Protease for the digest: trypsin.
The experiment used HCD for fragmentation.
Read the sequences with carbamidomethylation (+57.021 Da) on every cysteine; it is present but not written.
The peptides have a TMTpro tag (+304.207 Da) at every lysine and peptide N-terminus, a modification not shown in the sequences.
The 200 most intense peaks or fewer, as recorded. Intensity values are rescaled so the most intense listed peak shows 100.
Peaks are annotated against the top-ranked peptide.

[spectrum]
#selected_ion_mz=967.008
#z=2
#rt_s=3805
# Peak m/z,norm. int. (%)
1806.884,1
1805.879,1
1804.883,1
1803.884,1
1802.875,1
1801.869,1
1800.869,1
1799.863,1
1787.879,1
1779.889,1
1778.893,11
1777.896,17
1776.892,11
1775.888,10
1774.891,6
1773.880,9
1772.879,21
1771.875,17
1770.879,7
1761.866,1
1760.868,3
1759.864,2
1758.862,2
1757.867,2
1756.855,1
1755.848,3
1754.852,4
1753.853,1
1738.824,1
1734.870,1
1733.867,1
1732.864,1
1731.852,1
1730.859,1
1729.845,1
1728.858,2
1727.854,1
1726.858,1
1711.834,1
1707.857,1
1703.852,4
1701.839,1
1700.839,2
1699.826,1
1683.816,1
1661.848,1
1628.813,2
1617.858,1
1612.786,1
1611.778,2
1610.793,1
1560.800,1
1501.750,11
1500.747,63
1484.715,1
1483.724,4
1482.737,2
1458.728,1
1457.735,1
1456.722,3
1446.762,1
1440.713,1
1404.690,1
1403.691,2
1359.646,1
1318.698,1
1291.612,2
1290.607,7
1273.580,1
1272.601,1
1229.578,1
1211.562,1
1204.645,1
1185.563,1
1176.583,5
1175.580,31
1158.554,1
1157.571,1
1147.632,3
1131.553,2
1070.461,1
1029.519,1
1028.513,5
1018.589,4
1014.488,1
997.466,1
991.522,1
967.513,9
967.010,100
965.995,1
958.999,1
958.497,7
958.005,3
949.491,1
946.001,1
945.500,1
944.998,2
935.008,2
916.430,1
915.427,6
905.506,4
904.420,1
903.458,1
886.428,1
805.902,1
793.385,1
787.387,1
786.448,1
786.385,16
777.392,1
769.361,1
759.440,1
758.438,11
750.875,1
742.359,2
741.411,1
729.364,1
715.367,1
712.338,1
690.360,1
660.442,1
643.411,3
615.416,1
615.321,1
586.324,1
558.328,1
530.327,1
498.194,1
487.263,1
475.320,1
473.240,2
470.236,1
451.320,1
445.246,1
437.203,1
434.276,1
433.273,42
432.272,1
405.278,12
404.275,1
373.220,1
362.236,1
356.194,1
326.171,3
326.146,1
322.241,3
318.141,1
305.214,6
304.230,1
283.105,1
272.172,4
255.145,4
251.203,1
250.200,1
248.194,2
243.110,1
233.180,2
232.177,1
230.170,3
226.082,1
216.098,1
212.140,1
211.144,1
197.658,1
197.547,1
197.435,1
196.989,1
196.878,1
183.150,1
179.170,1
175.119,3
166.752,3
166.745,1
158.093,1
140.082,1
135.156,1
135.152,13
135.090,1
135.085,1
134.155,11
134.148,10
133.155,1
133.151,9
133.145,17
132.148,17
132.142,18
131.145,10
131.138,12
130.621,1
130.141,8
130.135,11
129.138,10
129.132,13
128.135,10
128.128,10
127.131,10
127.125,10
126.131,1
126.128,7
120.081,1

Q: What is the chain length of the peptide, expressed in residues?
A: 14 amino acid residues.

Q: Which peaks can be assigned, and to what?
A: 175.12: y1 +R, 272.17: y2 +P, 373.22: y3 +T, 487.26: y4 +N, 615.32: y5 +Q, 729.36: y6 +N, 786.39: y7 +G, 915.43: y8 +E, 1028.51: y9 +I, 1175.58: y10 +F, 1290.61: y11 +D, 1403.69: y12 +L, 1500.75: y13 +P, 750.88: y13 2+, 433.27: b1 +Q, 530.33: b2 +P, 643.41: b3 +L, 758.44: b4 +D, 905.51: b5 +F, 1018.59: b6 +I, 1147.63: b7 +E, 1204.65: b8 +G, 1318.70: b9 +N, 1446.76: b10 +Q, 1560.80: b11 +N, 1661.85: b12 +T, 158.09: y1-NH3, 255.15: y2-NH3, 356.19: y3-NH3, 470.24: y4-NH3, 712.34: y6-NH3, 769.36: y7-NH3, 1157.57: y10-H2O, 1158.55: y10-NH3, 1272.60: y11-H2O, 1273.58: y11-NH3, 1482.74: y13-H2O, 1483.72: y13-NH3, 742.36: y13-NH3 2+, 741.41: b4-NH3, 405.28: a1, 615.42: a3, 958.01: prec-H2O 2+, 958.50: prec-NH3 2+, 967.01: prec 2+, 183.15: int PL-CO, 211.14: int PL, 216.10: int NT, 243.11: int NQ, 326.17: int PLD, 473.24: int PLDF, 586.32: int PLDFI, 715.37: int PLDFIE, 120.08: imm(F), 305.21: whole tag, 126.13: tag reporter, 126.13: tag reporter, 127.13: tag reporter, 127.13: tag reporter, 128.13: tag reporter, 128.14: tag reporter, 129.13: tag reporter, 129.14: tag reporter, 130.14: tag reporter, 130.14: tag reporter, 131.14: tag reporter, 131.15: tag reporter, 132.14: tag reporter, 132.15: tag reporter, 133.15: tag reporter, 133.15: tag reporter, 133.16: tag reporter, 134.15: tag reporter, 134.16: tag reporter, 135.15: tag reporter, 135.16: tag reporter, 434.28: b1 M+1, 759.44: b4 M+1, 787.39: y7 M+1, 916.43: y8 M+1, 959.00: prec-NH3 2+ M+1, 967.51: prec 2+ M+1, 1029.52: y9 M+1, 1176.58: y10 M+1, 1291.61: y11 M+1, 1404.69: y12 M+1, 1484.72: y13-NH3 M+1, 1501.75: y13 M+1

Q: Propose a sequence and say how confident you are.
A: QPLDFIEGNQNTPR, near certain